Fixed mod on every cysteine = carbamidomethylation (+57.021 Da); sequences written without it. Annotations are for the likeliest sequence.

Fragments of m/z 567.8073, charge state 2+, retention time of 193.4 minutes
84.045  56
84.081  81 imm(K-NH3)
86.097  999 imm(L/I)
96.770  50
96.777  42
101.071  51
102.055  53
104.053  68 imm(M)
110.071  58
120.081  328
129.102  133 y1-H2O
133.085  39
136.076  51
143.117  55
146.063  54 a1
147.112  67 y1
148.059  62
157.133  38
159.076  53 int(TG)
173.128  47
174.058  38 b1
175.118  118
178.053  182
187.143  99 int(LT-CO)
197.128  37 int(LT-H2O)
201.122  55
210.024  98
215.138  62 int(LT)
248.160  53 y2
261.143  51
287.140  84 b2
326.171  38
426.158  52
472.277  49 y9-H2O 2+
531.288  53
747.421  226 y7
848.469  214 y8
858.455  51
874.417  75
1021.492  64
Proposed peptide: [+42.0106]-MLTGTDLLTK (confident)
PTMs: acetylation on the N-terminus
Chemical formula: C49H87N11O17S
Calculated monoisotopic mass: 1133.6002 Da
Error: -0.1 ppm
Matched intensity: 57%
Bonds covered: 5 of 9
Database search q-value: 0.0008
Neutral mass: 1133.600 Da
Order not fixed by the main ion series: G4-L8

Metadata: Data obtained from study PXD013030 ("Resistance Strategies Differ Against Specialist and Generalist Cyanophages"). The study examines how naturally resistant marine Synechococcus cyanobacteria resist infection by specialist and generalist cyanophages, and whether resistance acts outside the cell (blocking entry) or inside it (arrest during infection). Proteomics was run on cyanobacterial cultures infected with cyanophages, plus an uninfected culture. Sample conditions: organism: Synechococcus; treatment: cyanophage infection. The protease here was trypsin. Recorded with HCD fragmentation (instrument: Q Exactive).